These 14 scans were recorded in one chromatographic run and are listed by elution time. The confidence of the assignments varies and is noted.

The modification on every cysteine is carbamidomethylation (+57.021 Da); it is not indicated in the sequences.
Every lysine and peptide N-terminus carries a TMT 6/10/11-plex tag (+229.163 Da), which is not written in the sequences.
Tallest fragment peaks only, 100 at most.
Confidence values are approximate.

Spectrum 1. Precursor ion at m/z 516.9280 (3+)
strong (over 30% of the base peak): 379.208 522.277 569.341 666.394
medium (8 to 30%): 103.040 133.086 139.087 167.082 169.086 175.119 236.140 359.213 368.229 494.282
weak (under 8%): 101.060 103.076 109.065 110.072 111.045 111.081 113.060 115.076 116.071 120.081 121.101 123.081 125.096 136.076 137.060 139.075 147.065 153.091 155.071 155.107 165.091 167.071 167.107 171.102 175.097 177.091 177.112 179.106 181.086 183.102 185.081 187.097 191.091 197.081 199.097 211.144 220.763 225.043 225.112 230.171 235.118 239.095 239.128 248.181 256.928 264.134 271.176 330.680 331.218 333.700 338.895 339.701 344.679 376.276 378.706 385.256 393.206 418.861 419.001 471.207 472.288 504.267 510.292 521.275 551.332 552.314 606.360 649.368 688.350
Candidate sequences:
  EYPS(+79.97)PPPSPLR, 0.99
Elemental formula: C65[13C]4H107N15[15N]O22P
Explained intensity: 40%
Bond coverage: 7 of 10
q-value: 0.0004
Stretches of unproven order: P3-P5, P9-L10
Peaks accounted for:
  136.076 Imm-Y
  175.119 y1
  230.171 tag ion
  271.176 y2-NH3
  331.218 a1
  333.700 y6²⁺
  359.213 b1
  368.229 y3-NH3
  385.256 y3
  472.288 y4
  494.282 a2
  504.267 b2-H2O
  522.277 b2
  551.332 y5-H2O
  552.314 y5-NH3
  569.341 y5
  649.368 y6-NH3
  666.394 y6
  688.350 b4-H3PO4

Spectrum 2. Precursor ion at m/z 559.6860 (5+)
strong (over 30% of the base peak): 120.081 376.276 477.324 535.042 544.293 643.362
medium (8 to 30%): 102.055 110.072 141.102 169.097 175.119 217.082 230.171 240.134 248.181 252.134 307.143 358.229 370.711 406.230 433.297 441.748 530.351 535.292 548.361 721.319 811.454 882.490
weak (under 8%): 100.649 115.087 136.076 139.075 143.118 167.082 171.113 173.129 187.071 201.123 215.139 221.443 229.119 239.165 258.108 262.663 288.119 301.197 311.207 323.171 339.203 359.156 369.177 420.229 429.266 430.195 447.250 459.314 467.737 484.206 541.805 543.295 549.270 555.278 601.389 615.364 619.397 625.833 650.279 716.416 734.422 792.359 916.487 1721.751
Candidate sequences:
  QADVPAAVTDAAATT(+79.97)PAAEDAATK, 0.55
  QADVPAAVT(+79.97)DAAATTPAAEDAATK, 0.20
  QADVPAAVTDAAAT(+79.97)TPAAEDAATK, 0.15
Peaks accounted for for the first candidate:
  102.055 Imm-E
  141.102 internal PA-CO
  143.118 internal AV-CO
  169.097 internal PA
  171.113 internal AV
  173.129 internal VT-CO
  187.071 internal AD
  201.123 internal VT
  217.082 internal TD
  230.171 tag ion
  239.165 y2²⁺
  240.134 internal PAA
  258.108 internal DAA
  288.119 internal TDA
  301.197 y4-H2O²⁺
  339.203 internal VPAA
  358.229 b1
  359.156 internal TDAA
  369.177 internal PAAE
  376.276 y1
  429.266 b2
  459.314 y2-H2O
  477.324 y2
  484.206 internal PAAED
  530.351 y3-H2O
  544.293 b3
  548.361 y3
  555.278 internal PAAVTD
  601.389 y4-H2O
  615.364 a4
  619.397 y4
  643.362 b4
  716.416 y5-H2O
  734.422 y5
  811.454 b6
  882.490 b7
  916.487 y7-H2O

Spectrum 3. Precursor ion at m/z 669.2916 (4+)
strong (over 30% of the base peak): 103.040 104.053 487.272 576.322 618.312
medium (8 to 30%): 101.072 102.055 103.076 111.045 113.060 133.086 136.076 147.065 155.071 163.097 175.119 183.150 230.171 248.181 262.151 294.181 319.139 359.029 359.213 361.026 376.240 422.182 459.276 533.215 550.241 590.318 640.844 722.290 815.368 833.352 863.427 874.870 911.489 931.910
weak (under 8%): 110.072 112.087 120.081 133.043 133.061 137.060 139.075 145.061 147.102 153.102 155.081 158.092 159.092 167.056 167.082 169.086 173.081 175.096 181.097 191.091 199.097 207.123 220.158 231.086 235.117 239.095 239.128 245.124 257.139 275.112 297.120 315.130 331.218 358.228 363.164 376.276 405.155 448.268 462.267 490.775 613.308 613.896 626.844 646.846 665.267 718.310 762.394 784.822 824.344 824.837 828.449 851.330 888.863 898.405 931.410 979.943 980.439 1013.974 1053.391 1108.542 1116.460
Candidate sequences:
  EQMPLT(+79.97)PPRFDSDEGDQCSR, 0.99
Elemental formula: C104[13C]4H170N30[15N]O42PS2
Explained intensity: 52%
Bond coverage: 14 of 19
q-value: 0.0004
Stretches of unproven order: P4-L5, P8-D11, S12-D13
Peaks accounted for:
  101.072 Imm-Q
  102.055 Imm-E
  104.053 Imm-M
  112.087 Imm-R-NH3
  120.081 Imm-F
  133.043 Imm-C(cam)
  158.092 y1-NH3
  175.119 y1
  230.171 tag ion
  245.124 y2-NH3
  262.151 y2
  331.218 a1
  359.213 b1
  405.155 y3-NH3
  422.182 y3
  459.276 a2
  487.272 b2
  533.215 y4-NH3
  550.241 y4
  590.318 a3
  613.308 internal PPRFD
  618.312 b3
  665.267 y5
  722.290 y6
  762.394 b11-H3PO4²⁺
  784.822 y13²⁺
  824.344 y14-H2O²⁺
  824.837 y14-NH3²⁺
  828.449 b5
  833.352 y14²⁺
  851.330 y7
  863.427 b13-H3PO4²⁺
  874.870 y15-H3PO4²⁺
  911.489 b6-H3PO4
  931.410 y16-H3PO4²⁺
  931.910 y16-H3PO4²⁺ isotope
  979.943 y17-H3PO4²⁺
  980.439 y17-H3PO4²⁺ isotope
  1013.974 b16-H3PO4²⁺
  1053.391 y9

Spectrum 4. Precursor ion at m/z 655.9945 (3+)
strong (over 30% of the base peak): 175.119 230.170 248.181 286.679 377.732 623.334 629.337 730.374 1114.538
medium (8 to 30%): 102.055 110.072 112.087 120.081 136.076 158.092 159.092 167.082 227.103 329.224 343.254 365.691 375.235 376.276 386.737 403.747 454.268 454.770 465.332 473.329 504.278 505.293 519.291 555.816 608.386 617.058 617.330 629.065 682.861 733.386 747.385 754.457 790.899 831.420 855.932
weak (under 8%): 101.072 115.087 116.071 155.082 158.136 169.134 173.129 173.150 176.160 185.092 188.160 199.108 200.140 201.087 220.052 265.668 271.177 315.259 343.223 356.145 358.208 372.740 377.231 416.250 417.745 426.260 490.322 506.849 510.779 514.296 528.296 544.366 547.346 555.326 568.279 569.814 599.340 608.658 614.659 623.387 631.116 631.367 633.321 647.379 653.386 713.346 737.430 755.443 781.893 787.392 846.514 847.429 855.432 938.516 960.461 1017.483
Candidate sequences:
  WRLS(+79.97)PGETPEESLR, 0.99
Elemental formula: C80[13C]4H134N22[15N]O29P
Explained intensity: 56%
Bond coverage: 12 of 13
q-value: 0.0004
Stretches of unproven order: S12-L13
Peaks accounted for:
  102.055 Imm-E
  112.087 Imm-R-NH3
  155.082 internal PG
  158.092 y1-NH3
  159.092 Imm-W
  175.119 y1
  199.108 internal TP
  227.103 internal PE
  230.170 tag ion
  271.177 y2-NH3
  286.679 b2²⁺
  343.223 b3²⁺
  356.145 internal PEE
  358.208 y3-NH3
  365.691 y6²⁺
  375.235 y3
  377.732 b4-H3PO4²⁺
  416.250 b1
  426.260 b5-H3PO4²⁺
  454.770 b6-H3PO4²⁺
  504.278 y4
  519.291 b7-H3PO4²⁺
  555.326 b2-NH3
  568.279 b7²⁺
  569.814 b8-H3PO4²⁺
  623.334 prec-H3PO4³⁺
  633.321 y5
  682.861 b10-H3PO4²⁺
  713.346 y6-NH3
  730.374 y6
  747.385 b11-H3PO4²⁺
  754.457 b4-H3PO4
  790.899 b12-H3PO4²⁺
  831.420 y7
  960.461 y8
  1017.483 y9
  1114.538 y10

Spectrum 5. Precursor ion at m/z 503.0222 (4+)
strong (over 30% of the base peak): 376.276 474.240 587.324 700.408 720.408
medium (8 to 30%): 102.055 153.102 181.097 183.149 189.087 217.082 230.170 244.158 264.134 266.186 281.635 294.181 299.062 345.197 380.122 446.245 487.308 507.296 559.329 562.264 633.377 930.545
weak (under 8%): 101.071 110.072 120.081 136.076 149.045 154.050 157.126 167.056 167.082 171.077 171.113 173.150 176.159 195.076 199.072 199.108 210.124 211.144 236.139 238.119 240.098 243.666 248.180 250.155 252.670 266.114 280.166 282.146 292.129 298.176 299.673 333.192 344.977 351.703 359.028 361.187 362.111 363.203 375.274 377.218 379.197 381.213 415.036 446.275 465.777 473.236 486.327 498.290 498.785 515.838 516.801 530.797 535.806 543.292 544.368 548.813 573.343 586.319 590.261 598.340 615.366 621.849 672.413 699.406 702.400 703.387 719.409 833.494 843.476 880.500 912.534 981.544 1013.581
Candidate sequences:
  DEILPTT(+79.97)PISEQK, 0.95
Elemental formula: C80[13C]8H148N17[15N]2O31P
Explained intensity: 74%
Bond coverage: 10 of 12
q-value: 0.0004
Stretches of unproven order: P5-T7
Peaks accounted for:
  101.071 Imm-Q
  102.055 Imm-E
  171.113 internal PT-CO
  181.097 internal PT-H2O
  183.149 internal LP-CO
  189.087 internal SE-CO
  199.072 internal SE-H2O
  199.108 internal PT
  211.144 internal LP
  217.082 internal SE
  230.170 tag ion
  244.158 y2-NH3²⁺
  252.670 y2²⁺
  280.166 internal PIS-H2O
  298.176 internal PIS
  345.197 b1
  351.703 y4-H2O²⁺
  362.111 internal PTT(+79.97)-H2O
  376.276 y1
  380.122 internal PTT(+79.97)
  446.245 a2
  465.777 y6²⁺
  474.240 b2
  486.327 y2-H2O
  487.308 y2-NH3
  507.296 y7-H3PO4²⁺
  559.329 a3
  587.324 b3
  590.261 internal PTT(+79.97)PI
  615.366 y3-H2O
  633.377 y3
  672.413 a4
  700.408 b4
  702.400 y4-H2O
  703.387 y4-NH3
  720.408 y4
  833.494 y5
  880.500 b6-H2O
  912.534 y6-H2O
  930.545 y6
  981.544 b7-H3PO4
  1013.581 y7-H3PO4

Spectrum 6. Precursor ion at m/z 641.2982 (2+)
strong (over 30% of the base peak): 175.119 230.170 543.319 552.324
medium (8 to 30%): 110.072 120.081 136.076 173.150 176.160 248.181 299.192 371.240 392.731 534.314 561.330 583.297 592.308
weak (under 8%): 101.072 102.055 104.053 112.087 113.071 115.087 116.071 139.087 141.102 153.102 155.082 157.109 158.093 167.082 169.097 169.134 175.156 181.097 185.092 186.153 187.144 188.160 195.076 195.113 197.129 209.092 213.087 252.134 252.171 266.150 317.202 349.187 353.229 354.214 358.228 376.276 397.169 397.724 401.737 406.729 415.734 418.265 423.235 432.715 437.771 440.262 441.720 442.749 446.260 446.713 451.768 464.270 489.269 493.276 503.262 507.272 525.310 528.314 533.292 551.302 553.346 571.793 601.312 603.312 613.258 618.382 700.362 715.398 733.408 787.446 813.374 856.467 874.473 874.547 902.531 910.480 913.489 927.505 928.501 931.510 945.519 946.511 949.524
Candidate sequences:
  S(+79.97)FSIS(+79.97)PVR, 0.95
Elemental formula: C48[13C]4H87N12[15N]O20P2
Explained intensity: 27%
Bond coverage: 3 of 7
Stretches of unproven order: F2-S5, P6-V7
Peaks accounted for:
  112.087 Imm-R-NH3
  120.081 Imm-F
  157.109 y1-H2O
  158.093 y1-NH3
  175.119 y1
  230.170 tag ion
  353.229 y3-H2O
  354.214 y3-NH3
  371.240 y3
  397.169 b1
  440.262 y4-H3PO4
  446.260 b2-H3PO4
  533.292 b3-H3PO4
  553.346 y5-H3PO4
  592.308 prec-H3PO4²⁺
  613.258 b3-H2O
  787.446 y7-H3PO4
  813.374 b5-H3PO4

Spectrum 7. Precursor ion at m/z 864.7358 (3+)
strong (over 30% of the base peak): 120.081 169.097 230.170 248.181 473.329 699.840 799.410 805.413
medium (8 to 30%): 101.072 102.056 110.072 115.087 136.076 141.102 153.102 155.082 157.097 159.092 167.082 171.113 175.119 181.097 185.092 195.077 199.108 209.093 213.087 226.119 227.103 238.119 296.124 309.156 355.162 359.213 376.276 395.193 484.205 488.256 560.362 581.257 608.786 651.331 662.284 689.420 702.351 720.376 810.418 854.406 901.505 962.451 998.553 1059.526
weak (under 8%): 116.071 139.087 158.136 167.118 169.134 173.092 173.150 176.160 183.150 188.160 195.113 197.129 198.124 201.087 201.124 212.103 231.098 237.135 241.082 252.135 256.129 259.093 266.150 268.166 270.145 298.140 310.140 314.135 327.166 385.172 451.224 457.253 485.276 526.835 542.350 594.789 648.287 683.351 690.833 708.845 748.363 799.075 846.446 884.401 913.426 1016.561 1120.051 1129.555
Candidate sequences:
  EECPRPMSIS(+79.97)PPDFS(+79.97)PK, 0.98
Elemental formula: C101[13C]8H174N24[15N]2O38P2S2
Explained intensity: 31%
Bond coverage: 7 of 16
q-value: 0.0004
Stretches of unproven order: P4-R5, P6-S8, I9-S15
Peaks accounted for:
  102.056 Imm-E
  120.081 Imm-F
  230.170 tag ion
  310.140 internal PPD
  359.213 b1
  376.276 y1
  451.224 b5²⁺
  473.329 y2
  488.256 b2
  542.350 y3-H3PO4
  608.786 b8²⁺
  648.287 b3
  689.420 y4-H3PO4
  699.840 b10-H3PO4²⁺
  748.363 b11-H3PO4²⁺
  854.406 b13-H3PO4²⁺
  901.505 y6-H3PO4
  998.553 y7-H3PO4

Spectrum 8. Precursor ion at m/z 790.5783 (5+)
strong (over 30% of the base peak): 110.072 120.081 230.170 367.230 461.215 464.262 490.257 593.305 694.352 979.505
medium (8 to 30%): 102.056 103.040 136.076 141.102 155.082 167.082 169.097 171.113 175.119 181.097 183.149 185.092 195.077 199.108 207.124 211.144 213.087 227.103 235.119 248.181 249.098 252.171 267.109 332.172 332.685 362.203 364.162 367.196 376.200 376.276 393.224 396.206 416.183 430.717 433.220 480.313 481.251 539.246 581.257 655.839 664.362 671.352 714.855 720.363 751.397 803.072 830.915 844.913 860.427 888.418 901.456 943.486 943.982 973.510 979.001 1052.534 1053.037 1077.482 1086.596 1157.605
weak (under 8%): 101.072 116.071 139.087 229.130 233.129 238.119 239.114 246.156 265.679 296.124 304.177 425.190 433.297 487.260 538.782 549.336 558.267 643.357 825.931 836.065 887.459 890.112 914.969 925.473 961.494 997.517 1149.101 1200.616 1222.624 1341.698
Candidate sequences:
  HLS(+79.97)DSLDPPHEPLFAGPDRNPYLLS(+79.97)PTEAFAR, 0.85
  HLSDS(+79.97)LDPPHEPLFAGPDRNPYLLS(+79.97)PTEAFAR, 0.10
Elemental formula: C169[13C]4H261N44[15N]O57P2
Explained intensity: 74%
Bond coverage: 11 of 31
Stretches of unproven order: S3-S5, L6-D7, P8-S25
Peaks accounted for for the first candidate:
  102.056 Imm-E
  110.072 Imm-H
  120.081 Imm-F
  136.076 Imm-Y
  155.082 internal GP
  171.113 internal PT-CO
  175.119 y1
  181.097 internal PT-H2O
  183.149 internal PL-CO
  185.092 internal DP-CO
  199.108 internal PT
  207.124 internal PH-CO
  211.144 internal PL
  213.087 internal DP
  227.103 internal EP
  229.130 y2-NH3
  230.170 tag ion
  235.119 internal PH
  239.114 internal HE-CO
  246.156 y2
  249.098 internal HE-H2O
  267.109 internal HE
  332.172 internal PPH
  332.685 b4-H3PO4²⁺
  364.162 internal PHE
  367.230 b1
  376.200 y3-NH3
  393.224 y3
  396.206 y7²⁺
  416.183 b5-H2O²⁺
  425.190 b5²⁺
  430.717 y8-H3PO4²⁺
  461.215 internal PPHE
  464.262 y4
  480.313 b2
  487.260 y9-H3PO4²⁺
  490.257 b7-H3PO4²⁺
  538.782 b8-H3PO4²⁺
  539.246 b7²⁺
  549.336 b3-H3PO4
  558.267 internal PPHEP
  593.305 y5
  655.839 b10-H3PO4²⁺
  664.362 b4-H3PO4
  671.352 internal PPHEPL
  694.352 y6
  720.363 b11-H3PO4²⁺
  751.397 b5-H3PO4
  860.427 y8-H3PO4
  914.969 y16-H3PO4²⁺
  943.486 y17-H3PO4²⁺
  943.982 y17-H3PO4²⁺ isotope
  973.510 y9-H3PO4
  979.001 y18-H3PO4²⁺
  979.505 b7-H3PO4
  1052.534 y19-H3PO4²⁺
  1053.037 y19-H3PO4²⁺ isotope
  1077.482 b7
  1086.596 y10-H3PO4
  1157.605 y21-H3PO4²⁺

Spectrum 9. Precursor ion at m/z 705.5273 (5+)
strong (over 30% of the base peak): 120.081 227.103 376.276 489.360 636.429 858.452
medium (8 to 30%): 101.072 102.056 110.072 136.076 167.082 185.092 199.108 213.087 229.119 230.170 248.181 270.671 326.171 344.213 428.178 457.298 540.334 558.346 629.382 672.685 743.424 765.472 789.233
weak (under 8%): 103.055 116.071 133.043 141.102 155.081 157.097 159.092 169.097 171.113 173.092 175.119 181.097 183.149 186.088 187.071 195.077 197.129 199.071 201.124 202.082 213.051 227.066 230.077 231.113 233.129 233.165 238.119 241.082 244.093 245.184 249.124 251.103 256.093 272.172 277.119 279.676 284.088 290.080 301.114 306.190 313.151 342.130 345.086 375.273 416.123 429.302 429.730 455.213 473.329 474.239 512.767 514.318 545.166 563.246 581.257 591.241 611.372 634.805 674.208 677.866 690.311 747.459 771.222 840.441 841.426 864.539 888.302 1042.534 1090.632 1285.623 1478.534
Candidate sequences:
  NLTANDPSQDYVAS(+79.97)DCEEDPEVEFLK, 0.70
  NLTANDPSQDY(+79.97)VASDCEEDPEVEFLK, 0.20
  NLTANDPS(+79.97)QDYVASDCEEDPEVEFLK, 0.05
Peaks accounted for for the first candidate:
  101.072 Imm-Q
  102.056 Imm-E
  120.081 Imm-F
  133.043 Imm-C(cam)
  136.076 Imm-Y
  155.081 internal TA-H2O
  157.097 internal PS-CO
  167.082 internal PS-H2O
  171.113 internal VA
  173.092 internal TA
  185.092 internal PS
  186.088 internal AN
  199.108 internal PE-CO
  201.124 internal EV-CO
  202.082 internal ND-CO
  213.087 internal DP
  227.103 internal PE
  229.119 internal EV
  230.077 internal ND
  230.170 tag ion
  244.093 internal QD
  245.184 y2²⁺
  249.124 internal EF-CO
  277.119 internal EF
  290.080 internal CE
  301.114 internal AND
  313.151 internal PSQ
  326.171 internal PEV
  342.130 internal EDP
  344.213 b1
  376.276 y1
  428.178 internal DPSQ
  429.302 a2
  455.213 internal PEVE
  457.298 b2
  489.360 y2
  540.334 b3-H2O
  558.346 b3
  591.241 internal PSQDY
  611.372 b4-H2O
  629.382 b4
  636.429 y3
  690.311 internal PSQDYV
  743.424 b5
  747.459 y4-H2O
  765.472 y4
  840.441 b6-H2O
  841.426 b6-NH3
  858.452 b6
  864.539 y5
  1042.534 b8
  1090.632 y7
  1285.623 b10

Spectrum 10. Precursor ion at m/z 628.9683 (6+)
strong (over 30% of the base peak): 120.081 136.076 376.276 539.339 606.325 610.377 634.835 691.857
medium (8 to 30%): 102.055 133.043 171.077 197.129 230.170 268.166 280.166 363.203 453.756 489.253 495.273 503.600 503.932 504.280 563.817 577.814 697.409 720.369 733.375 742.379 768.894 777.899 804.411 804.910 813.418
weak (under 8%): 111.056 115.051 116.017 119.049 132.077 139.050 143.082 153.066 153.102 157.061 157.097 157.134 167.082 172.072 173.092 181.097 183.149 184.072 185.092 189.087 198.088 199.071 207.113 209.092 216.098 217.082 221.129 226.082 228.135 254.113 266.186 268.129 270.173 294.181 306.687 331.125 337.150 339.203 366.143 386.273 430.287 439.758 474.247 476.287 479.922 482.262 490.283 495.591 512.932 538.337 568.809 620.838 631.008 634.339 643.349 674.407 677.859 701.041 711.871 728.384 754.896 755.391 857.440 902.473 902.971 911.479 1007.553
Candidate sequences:
  RPEFFTFGGNTAALT(+79.97)PLS(+79.97)PSTSENCSAYK, 0.60
  RPEFFTFGGNTAALT(+79.97)PLSPS(+79.97)TSENCSAYK, 0.10
  RPEFFTFGGNTAALT(+79.97)PLSPSTS(+79.97)ENCSAYK, 0.10
  RPEFFTFGGNTAALT(+79.97)PLSPST(+79.97)SENCSAYK, 0.10
Peaks accounted for for the first candidate:
  102.055 Imm-E
  115.051 internal GG
  120.081 Imm-F
  133.043 Imm-C(cam)
  136.076 Imm-Y
  143.082 internal AA
  157.097 internal PS-CO
  167.082 internal PS-H2O
  171.077 internal ST-H2O
  172.072 internal GN
  173.092 internal TA
  185.092 internal PS
  189.087 internal ST
  198.088 internal NT-H2O
  199.071 internal SE-H2O
  216.098 internal NT
  217.082 internal SE
  230.170 tag ion
  270.173 y2²⁺
  306.687 b3²⁺
  331.125 internal SEN
  366.143 internal ALT(+79.97)
  376.276 y1
  386.273 b1
  453.756 b5²⁺
  495.273 b6-H2O²⁺
  504.280 b6²⁺
  539.339 y2
  568.809 b7-H2O²⁺
  577.814 b7²⁺
  606.325 b8²⁺
  610.377 y3
  634.835 b9²⁺
  691.857 b10²⁺
  697.409 y4
  733.375 b11-H2O²⁺
  742.379 b11²⁺
  768.894 b12-H2O²⁺
  777.899 b12²⁺
  804.411 b13-H2O²⁺
  804.910 b13-NH3²⁺
  813.418 b13²⁺
  857.440 y5
  911.479 b15-H3PO4²⁺
  1007.553 b6

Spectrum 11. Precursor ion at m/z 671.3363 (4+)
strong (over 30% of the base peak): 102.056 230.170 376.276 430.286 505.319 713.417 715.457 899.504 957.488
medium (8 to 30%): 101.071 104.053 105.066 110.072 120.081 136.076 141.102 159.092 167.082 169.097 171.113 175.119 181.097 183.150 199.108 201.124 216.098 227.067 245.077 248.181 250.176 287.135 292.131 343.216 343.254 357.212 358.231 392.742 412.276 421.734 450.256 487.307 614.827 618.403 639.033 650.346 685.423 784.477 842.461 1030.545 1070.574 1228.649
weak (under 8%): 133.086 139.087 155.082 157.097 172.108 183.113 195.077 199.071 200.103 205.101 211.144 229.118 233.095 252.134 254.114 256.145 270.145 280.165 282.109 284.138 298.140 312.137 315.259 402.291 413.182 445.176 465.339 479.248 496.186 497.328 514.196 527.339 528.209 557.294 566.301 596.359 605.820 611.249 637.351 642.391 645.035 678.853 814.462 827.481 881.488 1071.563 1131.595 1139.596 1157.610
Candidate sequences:
  LSPWEDLSQAPTMDS(+79.97)PLEK, 0.99
Elemental formula: C110[13C]8H187N24[15N]2O40PS
Explained intensity: 78%
Bond coverage: 12 of 18
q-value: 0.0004
Stretches of unproven order: Q9-S15
Peaks accounted for:
  101.071 Imm-Q
  102.056 Imm-E
  104.053 Imm-M
  141.102 internal AP-CO
  159.092 Imm-W
  169.097 internal AP
  171.113 internal PT-CO
  172.108 internal QA-CO
  181.097 internal PT-H2O
  183.113 internal LS-H2O
  183.150 internal PL-CO
  199.108 internal PT
  200.103 internal QA
  201.124 internal LS
  205.101 internal TM-CO
  211.144 internal PL
  216.098 internal SQ
  227.067 internal ED-H2O
  229.118 internal DL
  230.170 tag ion
  233.095 internal TM
  245.077 internal ED
  252.134 internal APT-H2O
  256.145 internal PW-CO
  270.145 internal APT
  284.138 internal PW
  287.135 internal SQA
  315.259 a1
  343.254 b1
  358.231 y4²⁺
  376.276 y1
  392.742 y5-H3PO4²⁺
  402.291 a2
  412.276 b2-H2O
  413.182 internal PWE
  430.286 b2
  445.176 internal PTMD
  450.256 y6-H3PO4²⁺
  487.307 y2-H2O
  505.319 y2
  527.339 b3
  528.209 internal PWED
  566.301 y8-H3PO4²⁺
  614.827 y9-H3PO4²⁺
  618.403 y3
  650.346 y10-H3PO4²⁺
  685.423 a4
  713.417 b4
  715.457 y4
  784.477 y5-H3PO4
  814.462 a5
  842.461 b5
  899.504 y6-H3PO4
  957.488 b6
  1030.545 y7-H3PO4
  1070.574 b7
  1131.595 y8-H3PO4
  1139.596 b8-H2O
  1157.610 b8
  1228.649 y9-H3PO4

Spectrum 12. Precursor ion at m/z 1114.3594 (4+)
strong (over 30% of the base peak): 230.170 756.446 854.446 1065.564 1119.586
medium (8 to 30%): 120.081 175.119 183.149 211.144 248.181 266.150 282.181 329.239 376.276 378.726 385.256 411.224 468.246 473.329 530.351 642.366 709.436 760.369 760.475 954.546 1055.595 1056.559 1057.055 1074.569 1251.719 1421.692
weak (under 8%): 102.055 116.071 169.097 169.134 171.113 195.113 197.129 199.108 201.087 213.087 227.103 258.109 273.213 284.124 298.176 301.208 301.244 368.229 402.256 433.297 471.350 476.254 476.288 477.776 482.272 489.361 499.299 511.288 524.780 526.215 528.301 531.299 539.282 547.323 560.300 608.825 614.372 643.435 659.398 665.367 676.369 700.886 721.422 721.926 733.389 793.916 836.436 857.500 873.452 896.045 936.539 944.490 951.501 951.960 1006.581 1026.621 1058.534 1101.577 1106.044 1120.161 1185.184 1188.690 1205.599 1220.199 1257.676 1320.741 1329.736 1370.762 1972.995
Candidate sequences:
  VPSEPDPPAPLAEGAFLAETSFLKLS(+79.97)PVTPTPEGPK, 0.95
Elemental formula: C194[13C]12H325N41[15N]3O62P
Explained intensity: 51%
Bond coverage: 15 of 35
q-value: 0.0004
Stretches of unproven order: P2-E4, P5-D6, P8-A9, P10-L11, A12-S26, P27-V28
Peaks accounted for:
  102.055 Imm-E
  120.081 Imm-F
  230.170 tag ion
  258.109 internal AEG
  266.150 internal PPA
  282.181 internal APL
  284.124 internal PEG
  298.176 internal PVT
  301.244 a1
  329.239 b1
  376.276 y1
  378.726 y5²⁺
  411.224 internal PLAE
  468.246 internal PLAEG
  473.329 y2
  476.288 internal PPAPL
  477.776 y7²⁺
  526.215 internal PSEPD
  528.301 y8²⁺
  530.351 y3
  539.282 internal PLAEGA
  547.323 internal PPAPLA
  614.372 a4
  642.366 b4
  659.398 y4
  756.446 y5
  836.436 b6-H2O
  854.446 b6
  857.500 y6
  896.045 y13-H3PO4²⁺
  936.539 y7-H2O
  951.501 b7
  954.546 y7
  1055.595 y8
  1101.577 b9-H2O
  1119.586 b9
  1120.161 y17-H3PO4²⁺
  1220.199 y19-H3PO4²⁺
  1251.719 y10
  1320.741 y11-H3PO4
  1329.736 b11

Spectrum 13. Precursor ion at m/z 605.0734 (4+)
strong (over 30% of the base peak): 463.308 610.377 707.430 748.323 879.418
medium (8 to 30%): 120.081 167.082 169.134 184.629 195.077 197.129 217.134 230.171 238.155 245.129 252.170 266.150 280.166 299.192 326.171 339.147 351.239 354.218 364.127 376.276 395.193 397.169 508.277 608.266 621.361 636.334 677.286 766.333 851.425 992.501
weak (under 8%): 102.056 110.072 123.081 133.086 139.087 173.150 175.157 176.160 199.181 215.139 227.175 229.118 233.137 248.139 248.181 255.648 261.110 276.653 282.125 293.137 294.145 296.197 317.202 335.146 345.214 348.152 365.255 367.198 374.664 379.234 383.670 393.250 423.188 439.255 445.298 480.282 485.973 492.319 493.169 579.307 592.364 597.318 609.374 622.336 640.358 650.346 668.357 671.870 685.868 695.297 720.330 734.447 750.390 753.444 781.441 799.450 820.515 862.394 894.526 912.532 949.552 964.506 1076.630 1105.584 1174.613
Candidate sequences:
  S(+79.97)PNSAILLS(+79.97)PVEIPFSK, 0.99
Elemental formula: C99[13C]8H177N21[15N]2O35P2
Explained intensity: 67%
Bond coverage: 13 of 16
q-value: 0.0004
Stretches of unproven order: P2-N3, S9-V11
Peaks accounted for:
  102.056 Imm-E
  120.081 Imm-F
  169.134 internal PV-CO
  197.129 internal PV
  199.181 internal IL-CO
  217.134 internal PF-CO
  227.175 internal IL
  229.118 internal VE
  230.171 tag ion
  245.129 internal PF
  326.171 internal PVE
  345.214 y4-H2O²⁺
  354.218 y4²⁺
  364.127 internal S(+79.97)PV
  376.276 y1
  397.169 b1
  439.255 internal PVEI
  445.298 y2-H2O
  463.308 y2
  493.169 internal S(+79.97)PVE
  592.364 y3-H2O
  597.318 b4-H3PO4
  608.266 b3
  610.377 y3
  668.357 b5-H3PO4
  677.286 b4-H2O
  695.297 b4
  707.430 y4
  748.323 b5-H2O
  766.333 b5
  781.441 b6-H3PO4
  820.515 y5
  851.425 a6
  862.394 b6-NH3
  879.418 b6
  894.526 b7-H3PO4
  949.552 y6
  964.506 a7
  992.501 b7
  1105.584 b8
  1174.613 b9-H3PO4

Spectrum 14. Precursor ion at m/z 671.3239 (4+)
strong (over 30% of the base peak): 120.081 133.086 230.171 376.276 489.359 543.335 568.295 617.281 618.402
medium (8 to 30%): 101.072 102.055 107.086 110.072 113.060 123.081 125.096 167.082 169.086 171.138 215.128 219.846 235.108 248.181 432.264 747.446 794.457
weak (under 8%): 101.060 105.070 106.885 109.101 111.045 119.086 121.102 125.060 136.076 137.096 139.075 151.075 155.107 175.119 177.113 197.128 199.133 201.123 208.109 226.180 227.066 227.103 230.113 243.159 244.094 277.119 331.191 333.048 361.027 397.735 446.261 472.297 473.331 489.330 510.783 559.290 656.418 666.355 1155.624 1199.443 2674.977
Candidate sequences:
  ELALS(+79.97)S(+79.97)PEDLTQDFEELK, 0.85
  something unlisted, 0.15
Elemental formula: C106[13C]8H184N22[15N]2O45P2
Explained intensity: 41%
Bond coverage: 7 of 17
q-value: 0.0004
Stretches of unproven order: E1-L2, S5-F14
Peaks accounted for:
  101.072 Imm-Q
  102.055 Imm-E
  120.081 Imm-F
  230.171 tag ion
  376.276 y1
  472.297 b2
  489.359 y2
  543.335 b3
  618.402 y3
  656.418 b4
  747.446 y4

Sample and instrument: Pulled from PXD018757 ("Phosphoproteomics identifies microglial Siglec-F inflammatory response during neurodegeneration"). Organism(s): Mus musculus. The sample: method: TMT labelled, phosphopeptide enrichment, LC-MS/MS. The enzyme used for digestion was trypsin. Fragmentation | HCD.